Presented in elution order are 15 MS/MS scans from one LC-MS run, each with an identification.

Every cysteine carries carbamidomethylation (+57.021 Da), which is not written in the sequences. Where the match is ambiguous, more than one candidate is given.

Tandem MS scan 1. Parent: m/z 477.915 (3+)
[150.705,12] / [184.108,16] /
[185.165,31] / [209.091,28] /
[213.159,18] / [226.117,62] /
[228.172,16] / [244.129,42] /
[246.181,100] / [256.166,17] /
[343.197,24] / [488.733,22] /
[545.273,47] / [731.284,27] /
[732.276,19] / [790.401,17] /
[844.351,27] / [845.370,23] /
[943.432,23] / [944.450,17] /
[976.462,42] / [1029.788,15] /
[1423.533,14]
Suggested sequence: DKVLGEGDKEDVK, probability 0.90
PTMs: none; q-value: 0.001; Observed mass: 1430.723 Da
Annotation: int(VL-CO) at 185.165 | int(VL) at 213.159 | b(2)-H2O at 226.117 | y(2)-H2O at 228.172 | b(2) at 244.129 | y(2) at 246.181 | b(3) at 343.197 | y(9)^2 at 488.733 | y(10)^2 at 545.273 | y(7) at 790.401 | y(9) at 976.462

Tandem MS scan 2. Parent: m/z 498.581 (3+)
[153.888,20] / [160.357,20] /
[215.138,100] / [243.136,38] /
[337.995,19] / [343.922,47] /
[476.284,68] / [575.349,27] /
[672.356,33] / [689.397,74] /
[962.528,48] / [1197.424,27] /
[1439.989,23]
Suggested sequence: LEECSSVNVSNKK, probability 0.90
PTMs: only the fixed ones; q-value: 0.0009; Observed mass: 1492.721 Da
Annotation: a(2) at 215.138 | b(2) at 243.136 | y(4) at 476.284 | y(5) at 575.349 | y(6) at 689.397 | y(9) at 962.528

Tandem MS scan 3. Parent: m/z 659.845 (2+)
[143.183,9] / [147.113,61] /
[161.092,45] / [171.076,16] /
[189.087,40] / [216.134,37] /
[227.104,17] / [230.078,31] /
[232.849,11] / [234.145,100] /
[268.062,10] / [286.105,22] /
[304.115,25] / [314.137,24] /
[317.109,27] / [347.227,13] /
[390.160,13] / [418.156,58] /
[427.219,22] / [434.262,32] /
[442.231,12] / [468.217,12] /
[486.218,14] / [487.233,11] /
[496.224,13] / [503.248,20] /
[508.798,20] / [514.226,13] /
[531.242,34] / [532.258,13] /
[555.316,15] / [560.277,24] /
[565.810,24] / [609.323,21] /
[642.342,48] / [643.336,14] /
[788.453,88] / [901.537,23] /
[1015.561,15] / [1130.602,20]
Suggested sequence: TSDNIKPESLSK, probability 0.99
PTMs: none; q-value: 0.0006; Observed mass: 1317.675 Da
Annotation: y(1) at 147.113 | a(2) at 161.092 | b(2)-H2O at 171.076 | b(2) at 189.087 | y(2)-H2O at 216.134 | int(PE) at 227.104 | int(DN) at 230.078 | y(2) at 234.145 | b(3)-H2O at 286.105 | b(3) at 304.115 | int(PES) at 314.137 | int(SDN) at 317.109 | y(3) at 347.227 | a(4) at 390.160 | b(4) at 418.156 | int(PESL) at 427.219 | y(4) at 434.262 | int(KPES) at 442.231 | a(5) at 503.248 | b(5) at 531.242 | y(10)^2 at 565.810 | y(11)^2 at 609.323 | y(6)-H2O at 642.342 | y(6)-NH3 at 643.336 | y(7) at 788.453 | y(8) at 901.537 | y(10) at 1130.602

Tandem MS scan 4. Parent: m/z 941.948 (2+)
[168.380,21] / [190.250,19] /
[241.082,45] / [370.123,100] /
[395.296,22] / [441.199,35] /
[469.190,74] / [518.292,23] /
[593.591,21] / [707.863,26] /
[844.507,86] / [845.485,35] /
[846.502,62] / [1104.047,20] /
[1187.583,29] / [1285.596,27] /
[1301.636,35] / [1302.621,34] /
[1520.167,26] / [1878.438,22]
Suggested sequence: [-17.0265]-QEEVINNNNNNVENKK, probability 0.90
PTMs: cyclisation to pyroglutamate on the N-terminus; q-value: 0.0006; Observed mass: 1881.881 Da
Annotation: b(2) at 241.082 | b(3) at 370.123 | a(4) at 441.199 | b(4) at 469.190 | y(4) at 518.292 | y(12)^2 at 707.863 | y(10) at 1187.583 | y(11) at 1301.636

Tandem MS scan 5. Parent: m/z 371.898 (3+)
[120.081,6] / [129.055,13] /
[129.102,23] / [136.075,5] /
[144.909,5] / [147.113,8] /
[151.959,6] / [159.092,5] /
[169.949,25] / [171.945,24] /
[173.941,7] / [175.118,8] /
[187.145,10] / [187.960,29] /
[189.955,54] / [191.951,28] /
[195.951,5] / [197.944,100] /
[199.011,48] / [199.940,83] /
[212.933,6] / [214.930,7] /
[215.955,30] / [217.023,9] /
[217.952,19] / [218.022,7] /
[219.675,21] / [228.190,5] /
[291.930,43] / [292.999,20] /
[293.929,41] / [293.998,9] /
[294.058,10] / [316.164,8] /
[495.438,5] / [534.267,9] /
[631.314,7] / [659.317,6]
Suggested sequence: KKLLPSNWK, probability 0.90
PTMs: none; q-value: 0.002; Observed mass: 1112.672 Da
Annotation: b(2)^2 at 129.102 | y(1) at 147.113 | W immonium at 159.092 | y(5)^2 at 316.164 | y(4) at 534.267 | y(5) at 631.314

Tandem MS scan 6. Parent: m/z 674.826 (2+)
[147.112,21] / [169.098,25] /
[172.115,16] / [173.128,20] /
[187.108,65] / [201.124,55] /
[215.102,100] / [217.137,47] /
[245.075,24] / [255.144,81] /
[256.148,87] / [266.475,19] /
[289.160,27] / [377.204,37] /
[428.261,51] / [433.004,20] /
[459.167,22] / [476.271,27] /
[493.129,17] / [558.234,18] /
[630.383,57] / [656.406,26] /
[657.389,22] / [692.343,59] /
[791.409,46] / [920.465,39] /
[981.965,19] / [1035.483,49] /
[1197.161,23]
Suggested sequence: VDVDEVSEVTEK, probability 0.99
PTMs: none; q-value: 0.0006; Observed mass: 1347.637 Da
Annotation: y(1) at 147.112 | int(VT-CO) at 173.128 | a(2) at 187.108 | int(VT) at 201.124 | b(2) at 215.102 | int(DE) at 245.075 | y(3) at 377.204 | int(DVDE) at 459.167 | y(4) at 476.271 | b(5) at 558.234 | y(6) at 692.343 | y(7) at 791.409 | y(8) at 920.465 | y(9) at 1035.483

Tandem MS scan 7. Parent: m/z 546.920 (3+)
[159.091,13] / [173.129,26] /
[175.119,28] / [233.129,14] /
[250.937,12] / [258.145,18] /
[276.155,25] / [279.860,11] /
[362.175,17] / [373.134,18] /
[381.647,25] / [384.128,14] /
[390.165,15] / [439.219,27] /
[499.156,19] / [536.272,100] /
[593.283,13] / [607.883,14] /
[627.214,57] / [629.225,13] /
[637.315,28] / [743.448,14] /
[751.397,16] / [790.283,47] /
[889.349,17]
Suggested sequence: MDHDQYVITPYEK, probability 0.99
PTMs: none; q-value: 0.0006; Observed mass: 1637.738 Da
Annotation: y(2)-H2O at 258.145 | y(2) at 276.155 | b(3) at 384.128 | int(PYE) at 390.165 | y(3) at 439.219 | b(4) at 499.156 | y(4) at 536.272 | b(5) at 627.214 | y(5) at 637.315 | b(6) at 790.283 | b(7) at 889.349

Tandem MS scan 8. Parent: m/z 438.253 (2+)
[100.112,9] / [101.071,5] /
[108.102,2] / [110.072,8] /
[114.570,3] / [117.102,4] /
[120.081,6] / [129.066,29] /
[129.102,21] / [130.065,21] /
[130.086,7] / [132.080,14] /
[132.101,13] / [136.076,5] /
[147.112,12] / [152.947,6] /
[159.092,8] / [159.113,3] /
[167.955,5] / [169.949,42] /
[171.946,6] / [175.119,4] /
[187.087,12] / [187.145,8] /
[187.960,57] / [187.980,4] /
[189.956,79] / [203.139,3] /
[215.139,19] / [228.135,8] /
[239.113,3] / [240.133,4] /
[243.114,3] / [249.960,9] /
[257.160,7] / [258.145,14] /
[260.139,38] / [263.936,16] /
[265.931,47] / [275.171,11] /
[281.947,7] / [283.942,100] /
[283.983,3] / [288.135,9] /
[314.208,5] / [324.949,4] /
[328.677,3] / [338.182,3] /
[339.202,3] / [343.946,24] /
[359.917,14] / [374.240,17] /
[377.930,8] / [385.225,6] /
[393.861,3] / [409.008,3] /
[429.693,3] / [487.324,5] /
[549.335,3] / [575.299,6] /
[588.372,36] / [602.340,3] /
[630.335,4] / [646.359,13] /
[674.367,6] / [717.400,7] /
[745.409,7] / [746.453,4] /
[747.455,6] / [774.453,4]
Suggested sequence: TWTIVQK, probability 0.99
PTMs: none; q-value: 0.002; Observed mass: 874.491 Da
Annotation: Q immonium at 101.071 | y(1)-H2O at 129.102 | y(1)-NH3 at 130.086 | y(1) at 147.112 | W immonium at 159.092 | y(2)-H2O at 257.160 | y(2)-NH3 at 258.145 | a(2) at 260.139 | y(2) at 275.171 | b(2) at 288.135 | y(3) at 374.240 | y(4) at 487.324 | y(5) at 588.372 | y(6) at 774.453

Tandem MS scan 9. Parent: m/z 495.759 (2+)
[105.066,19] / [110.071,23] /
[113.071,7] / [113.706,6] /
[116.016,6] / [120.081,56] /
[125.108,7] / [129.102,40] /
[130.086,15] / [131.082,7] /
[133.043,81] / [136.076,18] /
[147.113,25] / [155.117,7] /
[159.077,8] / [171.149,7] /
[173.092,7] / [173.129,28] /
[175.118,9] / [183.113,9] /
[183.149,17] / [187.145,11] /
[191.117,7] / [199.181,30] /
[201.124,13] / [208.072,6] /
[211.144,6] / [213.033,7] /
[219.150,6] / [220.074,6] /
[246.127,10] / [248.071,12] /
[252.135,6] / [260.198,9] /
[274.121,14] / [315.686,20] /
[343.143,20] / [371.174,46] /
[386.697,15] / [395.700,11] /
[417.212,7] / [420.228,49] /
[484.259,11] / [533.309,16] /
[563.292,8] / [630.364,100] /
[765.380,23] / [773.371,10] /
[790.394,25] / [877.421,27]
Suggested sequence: LSCPICLK, probability 0.99
PTMs: only the fixed ones; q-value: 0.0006; Observed mass: 989.503 Da
Annotation: y(1)-H2O at 129.102 | y(1)-NH3 at 130.086 | C(cam) immonium at 133.043 | y(1) at 147.113 | a(2) at 173.129 | b(2)-H2O at 183.113 | int(PI-CO) at 183.149 | b(2) at 201.124 | int(PI) at 211.144 | int(SC-CO) at 220.074 | int(IC-CO) at 246.127 | int(SC) at 248.071 | y(2) at 260.198 | int(IC) at 274.121 | y(5)^2 at 315.686 | b(3)-H2O at 343.143 | int(CPI) at 371.174 | y(6)^2 at 395.700 | y(3) at 420.228 | int(PICL) at 484.259 | y(4) at 533.309 | y(5) at 630.364 | y(6)-NH3 at 773.371 | y(6) at 790.394 | y(7) at 877.421

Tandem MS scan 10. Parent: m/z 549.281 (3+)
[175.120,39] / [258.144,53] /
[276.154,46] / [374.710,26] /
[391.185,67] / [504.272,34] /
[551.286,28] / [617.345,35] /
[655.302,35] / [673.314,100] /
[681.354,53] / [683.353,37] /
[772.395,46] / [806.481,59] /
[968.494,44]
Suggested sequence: KNVDSEVQEIIDEK, probability 0.90
PTMs: none; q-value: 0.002; Observed mass: 1644.821 Da
Annotation: y(2)-H2O at 258.144 | y(2) at 276.154 | y(3) at 391.185 | y(4) at 504.272 | y(5) at 617.345 | b(6)-H2O at 655.302 | b(6) at 673.314 | b(7) at 772.395

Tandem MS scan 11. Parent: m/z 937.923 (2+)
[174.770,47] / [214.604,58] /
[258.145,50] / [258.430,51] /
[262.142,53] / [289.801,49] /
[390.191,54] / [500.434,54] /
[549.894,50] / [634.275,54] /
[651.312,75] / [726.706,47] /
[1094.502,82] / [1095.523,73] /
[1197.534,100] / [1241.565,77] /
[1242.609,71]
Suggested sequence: STTTNEFSENIFNDQK, probability 0.90
PTMs: none; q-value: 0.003; Observed mass: 1873.831 Da
Annotation: y(2)-NH3 at 258.145 | a(3) at 262.142 | y(3) at 390.191 | b(6) at 634.275 | y(5) at 651.312 | y(9) at 1094.502 | y(10) at 1241.565

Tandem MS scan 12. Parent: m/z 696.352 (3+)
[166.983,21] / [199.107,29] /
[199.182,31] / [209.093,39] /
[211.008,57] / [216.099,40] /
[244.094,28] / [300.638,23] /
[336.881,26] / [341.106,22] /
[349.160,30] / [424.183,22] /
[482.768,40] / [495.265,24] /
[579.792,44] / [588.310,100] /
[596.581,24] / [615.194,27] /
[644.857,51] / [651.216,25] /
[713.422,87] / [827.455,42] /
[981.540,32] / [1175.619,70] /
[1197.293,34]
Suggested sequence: EPTNEDILPNHNPLENIK, probability 0.90
PTMs: none; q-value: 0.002; Observed mass: 2086.034 Da
Annotation: a(2) at 199.107 | b(2)-H2O at 209.093 | int(TN) at 216.099 | int(NE) at 244.094 | int(PNH) at 349.160 | b(4)-H2O at 424.183 | y(8)^2 at 482.768 | y(10)-NH3^2 at 579.792 | y(10)^2 at 588.310 | y(11)^2 at 644.857 | y(6) at 713.422 | y(7) at 827.455 | y(10) at 1175.619

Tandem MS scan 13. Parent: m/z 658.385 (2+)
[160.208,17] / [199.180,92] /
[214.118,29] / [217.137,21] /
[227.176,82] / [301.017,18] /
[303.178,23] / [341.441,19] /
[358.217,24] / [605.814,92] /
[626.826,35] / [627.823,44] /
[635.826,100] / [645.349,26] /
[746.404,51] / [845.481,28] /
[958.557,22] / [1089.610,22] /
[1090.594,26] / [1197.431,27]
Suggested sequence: LIMLVTGVDNIK, probability 0.90
PTMs: none; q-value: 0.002; Observed mass: 1314.755 Da
Annotation: a(2) at 199.180 | b(2) at 227.176 | b(3) at 358.217 | y(6) at 645.349 | y(7) at 746.404 | y(8) at 845.481 | y(9) at 958.557 | y(10) at 1089.610

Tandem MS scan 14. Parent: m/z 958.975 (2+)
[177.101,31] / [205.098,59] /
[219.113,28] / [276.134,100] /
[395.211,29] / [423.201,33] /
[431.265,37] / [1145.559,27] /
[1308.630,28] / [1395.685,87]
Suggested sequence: GFAFVSYDNVDSAINAVK, probability 0.90
PTMs: none; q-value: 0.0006; Observed mass: 1915.935 Da
Annotation: a(2) at 177.101 | b(2) at 205.098 | int(FA) at 219.113 | b(3) at 276.134 | b(4) at 423.201 | y(4) at 431.265 | y(11) at 1145.559 | y(12) at 1308.630 | y(13) at 1395.685

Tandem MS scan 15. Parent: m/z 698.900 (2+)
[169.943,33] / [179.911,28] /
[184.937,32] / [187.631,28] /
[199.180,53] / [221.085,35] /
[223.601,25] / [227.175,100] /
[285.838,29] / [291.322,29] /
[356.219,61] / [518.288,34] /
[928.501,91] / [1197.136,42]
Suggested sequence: LLEIPEALEELK, probability 0.90
PTMs: none; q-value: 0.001; Observed mass: 1395.785 Da
Annotation: a(2) at 199.180 | b(2) at 227.175 | b(3) at 356.219 | y(4) at 518.288 | y(8) at 928.501

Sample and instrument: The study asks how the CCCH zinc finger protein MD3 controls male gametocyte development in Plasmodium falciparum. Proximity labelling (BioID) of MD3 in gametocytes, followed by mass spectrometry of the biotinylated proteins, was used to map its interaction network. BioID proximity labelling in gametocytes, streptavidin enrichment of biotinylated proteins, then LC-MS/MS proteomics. Sample conditions: organism: Plasmodium falciparum. For digestion, trypsin was used. Fragmentation = HCD.